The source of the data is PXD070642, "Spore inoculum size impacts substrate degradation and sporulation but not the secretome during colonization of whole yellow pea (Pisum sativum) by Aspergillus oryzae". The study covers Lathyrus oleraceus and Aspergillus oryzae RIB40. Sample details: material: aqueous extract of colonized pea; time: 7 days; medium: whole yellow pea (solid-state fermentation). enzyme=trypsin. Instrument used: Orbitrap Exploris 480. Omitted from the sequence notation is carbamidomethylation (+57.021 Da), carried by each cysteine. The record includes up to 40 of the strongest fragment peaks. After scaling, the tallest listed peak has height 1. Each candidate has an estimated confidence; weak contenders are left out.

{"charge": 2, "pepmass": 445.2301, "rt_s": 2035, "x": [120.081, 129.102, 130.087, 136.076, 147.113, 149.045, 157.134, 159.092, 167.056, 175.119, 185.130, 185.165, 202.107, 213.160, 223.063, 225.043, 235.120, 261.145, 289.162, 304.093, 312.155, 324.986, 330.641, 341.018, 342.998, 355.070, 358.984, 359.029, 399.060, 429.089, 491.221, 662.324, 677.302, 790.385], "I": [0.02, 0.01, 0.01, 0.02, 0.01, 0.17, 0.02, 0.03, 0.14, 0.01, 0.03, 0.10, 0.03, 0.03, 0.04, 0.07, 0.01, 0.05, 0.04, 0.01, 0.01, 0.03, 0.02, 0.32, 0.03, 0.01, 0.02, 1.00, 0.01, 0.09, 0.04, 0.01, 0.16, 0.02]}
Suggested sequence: VIWSDNR [very strong]
Modified residues: none
Calculated monoisotopic mass: 888.4454 Da
Explained intensity: 17%
Cleavages seen: 5 of 6
Taxon: Aspergillus oryzae
Neutral mass: 888.446 Da
Explained peaks:
immonium W: 159.092
y1: 175.119
a2: 185.165
b2: 213.160
y2: 289.162
y5-NH3++: 330.641
y4: 491.221
y5: 677.302
y6: 790.385